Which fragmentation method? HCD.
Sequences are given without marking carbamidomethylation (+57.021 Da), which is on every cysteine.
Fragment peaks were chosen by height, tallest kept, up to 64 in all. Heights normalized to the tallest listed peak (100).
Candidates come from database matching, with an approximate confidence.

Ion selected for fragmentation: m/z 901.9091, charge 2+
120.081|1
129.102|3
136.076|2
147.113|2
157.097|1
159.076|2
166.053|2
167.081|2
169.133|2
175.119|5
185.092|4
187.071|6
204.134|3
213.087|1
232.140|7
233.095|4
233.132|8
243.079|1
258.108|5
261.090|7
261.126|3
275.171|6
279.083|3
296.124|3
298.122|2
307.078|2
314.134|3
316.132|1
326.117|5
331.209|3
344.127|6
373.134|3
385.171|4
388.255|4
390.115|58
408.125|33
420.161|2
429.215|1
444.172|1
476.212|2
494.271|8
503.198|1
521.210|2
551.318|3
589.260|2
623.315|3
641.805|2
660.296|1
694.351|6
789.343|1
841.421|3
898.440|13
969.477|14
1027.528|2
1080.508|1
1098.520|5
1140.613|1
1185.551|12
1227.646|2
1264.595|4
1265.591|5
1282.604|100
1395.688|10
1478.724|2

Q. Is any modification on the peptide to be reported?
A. Yes, the peptide bears oxidation on M3.

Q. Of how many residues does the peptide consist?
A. Residues: 16.

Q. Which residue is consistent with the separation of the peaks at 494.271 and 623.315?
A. The gap comes to 129.044. The residue that fits is glutamate (E), residue mass 129.043.

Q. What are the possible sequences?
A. EMM(ox)LPSEAGFAEYVGR (confident, 99%)

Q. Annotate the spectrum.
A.
  175.119 y1
  232.140 y2
  331.209 y3
  494.271 y4
  623.315 y5
  694.351 y6
  841.421 y7
  898.440 y8
  969.477 y9
  1098.520 y10
  1185.551 y11
  1282.604 y12
  641.805 y12^2
  1395.688 y13
  261.090 b2
  408.125 b3
  521.210 b4
  1080.508 y10-H2O
  1264.595 y12-H2O
  1478.724 y14-CH4SO
  243.079 b2-H2O
  344.127 b3-CH4SO
  390.115 b3-H2O
  503.198 b4-H2O
  233.095 a2
  129.102 internal-VG-CO
  157.097 internal-VG
  167.081 internal-PS-H2O
  185.092 internal-PS
  233.132 internal-M(ox)L-CO
  258.108 internal-EAG
  261.126 internal-M(ox)L
  279.083 internal-MM(ox)
  296.124 internal-PSE-H2O
  314.134 internal-PSE
  385.171 internal-PSEA
  589.260 internal-PSEAGF
  120.081 imm. F
  136.076 imm. Y
  1265.591 y12-H2O M+1

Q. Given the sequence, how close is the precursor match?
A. Theory gives m/z 901.9080; the error is then +1.2 ppm.

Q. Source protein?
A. Thiosulfate sulfurtransferase (TST, Q16762), residues 72 to 87.

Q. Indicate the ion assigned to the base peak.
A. m/z 1282.604, ion y12, the last 12 residues (PSEAGFAEYVGR), charge 1+.